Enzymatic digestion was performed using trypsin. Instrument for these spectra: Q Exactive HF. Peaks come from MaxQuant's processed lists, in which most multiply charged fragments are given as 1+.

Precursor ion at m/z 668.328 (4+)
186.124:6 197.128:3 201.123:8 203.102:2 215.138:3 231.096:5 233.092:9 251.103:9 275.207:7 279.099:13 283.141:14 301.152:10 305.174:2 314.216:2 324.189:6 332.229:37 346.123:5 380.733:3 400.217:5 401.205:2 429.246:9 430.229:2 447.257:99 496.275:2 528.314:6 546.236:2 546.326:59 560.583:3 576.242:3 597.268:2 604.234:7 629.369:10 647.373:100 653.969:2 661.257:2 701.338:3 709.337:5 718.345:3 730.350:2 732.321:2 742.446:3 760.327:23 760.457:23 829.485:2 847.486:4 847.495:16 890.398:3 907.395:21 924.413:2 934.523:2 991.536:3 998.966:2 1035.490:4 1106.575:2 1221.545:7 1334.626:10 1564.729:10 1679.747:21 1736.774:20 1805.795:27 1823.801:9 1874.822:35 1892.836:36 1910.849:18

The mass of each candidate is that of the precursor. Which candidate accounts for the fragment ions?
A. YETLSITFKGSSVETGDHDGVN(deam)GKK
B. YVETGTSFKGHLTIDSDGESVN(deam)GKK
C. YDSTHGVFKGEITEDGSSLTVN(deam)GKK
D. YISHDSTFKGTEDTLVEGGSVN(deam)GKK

YDSTHGVFKGEITEDGSSLTVN(deam)GKK, labeled C.

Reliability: 85%
Fragment matches:
int. KG: 186.124
int. IT-H2O: 197.128
int. SL: 201.123
int. TE-CO: 203.102
int. IT: 215.138
int. TE: 231.096
a2: 251.103
y2: 275.207
b2: 279.099
int. N(deam)GK: 301.152
y6^2: 324.189
y3: 332.229
int. TED: 346.123
y7^2: 380.733
int. VN(deam)GK: 400.217
int. GEIT: 401.205
y4-H2O: 429.246
y4-NH3: 430.229
y4: 447.257
y10^2: 496.275
y5: 546.326
b15^3: 560.583
a5: 576.242
b5: 604.234
y6-H2O: 629.369
y6: 647.373
b6: 661.257
b13-H2O^2: 709.337
b13^2: 718.345
y7-H2O: 742.446
b7: 760.327
y7: 760.457
y8-H2O: 829.485
y8: 847.486
b8: 907.395
y9: 934.523
y10: 991.536
b9: 1035.490
y11: 1106.575
b11: 1221.545
b12: 1334.626
b14: 1564.729
b15: 1679.747
b16: 1736.774
b17-H2O: 1805.795
b17: 1823.801
b18-H2O: 1892.836
b18: 1910.849